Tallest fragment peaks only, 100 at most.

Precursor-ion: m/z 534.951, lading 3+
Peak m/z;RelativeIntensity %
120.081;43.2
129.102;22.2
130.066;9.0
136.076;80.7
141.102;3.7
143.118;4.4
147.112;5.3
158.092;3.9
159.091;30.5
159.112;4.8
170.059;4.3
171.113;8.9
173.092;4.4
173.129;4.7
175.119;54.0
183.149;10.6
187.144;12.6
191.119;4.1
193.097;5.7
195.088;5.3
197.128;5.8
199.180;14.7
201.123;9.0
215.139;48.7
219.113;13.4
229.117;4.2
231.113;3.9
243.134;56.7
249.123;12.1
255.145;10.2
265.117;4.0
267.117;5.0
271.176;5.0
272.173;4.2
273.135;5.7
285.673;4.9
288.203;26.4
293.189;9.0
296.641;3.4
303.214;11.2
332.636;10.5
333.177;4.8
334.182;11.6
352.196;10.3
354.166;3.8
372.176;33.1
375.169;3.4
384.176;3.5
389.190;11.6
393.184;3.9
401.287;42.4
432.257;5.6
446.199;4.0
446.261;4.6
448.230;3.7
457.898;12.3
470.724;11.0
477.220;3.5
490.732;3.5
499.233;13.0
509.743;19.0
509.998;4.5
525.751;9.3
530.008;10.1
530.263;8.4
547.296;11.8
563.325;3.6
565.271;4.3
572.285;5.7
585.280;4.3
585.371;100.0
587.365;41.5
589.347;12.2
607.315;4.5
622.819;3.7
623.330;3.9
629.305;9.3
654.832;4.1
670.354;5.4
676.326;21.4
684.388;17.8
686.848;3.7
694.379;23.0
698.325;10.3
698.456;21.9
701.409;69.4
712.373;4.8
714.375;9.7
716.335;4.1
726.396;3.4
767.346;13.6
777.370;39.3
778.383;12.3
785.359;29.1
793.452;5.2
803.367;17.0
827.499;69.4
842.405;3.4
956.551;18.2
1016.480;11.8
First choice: TIHGYGSSVNWLIR
Estimated confidence: 0.99
PTMs: none
Elemental formula: C73H111N21O20
Calculated mass: 1601.8314 Da
Share of listed intensity explained: 37%
Backbone bonds with an ion: 11 of 13
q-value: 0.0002
From protein: Efflux pump membrane transporter (Pden_1781, A1B2Y4)
Residues: 519-532
Protein's organism: Paracoccus denitrificans
Stretches of unproven order: T1-I2, G4-Y5
Interpreted peaks:
136.076: Imm-Y
701.409: y5
175.119: y1
215.139: b2
401.287: y3
587.365: y4
159.091: Imm-W
785.359: b8-H2O
288.203: y2
684.388: y5-NH3
803.367: b8
187.144: a2
1016.480: b10
352.196: b3
698.325: b7-H2O
629.305: b6
197.128: b2-H2O
572.285: b5
271.176: y2-NH3
285.673: y4-NH3^2
716.335: b7
158.092: y1-NH3
393.184: b8-H2O^2

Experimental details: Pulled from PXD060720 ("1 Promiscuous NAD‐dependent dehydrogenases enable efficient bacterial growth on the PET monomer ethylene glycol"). Sample: Paracoccus denitrificans SD1. Sample conditions: material: cells. Peptides were generated by digestion with trypsin. Peptides were fragmented with HCD and the spectra were recorded on Orbitrap Exploris 480.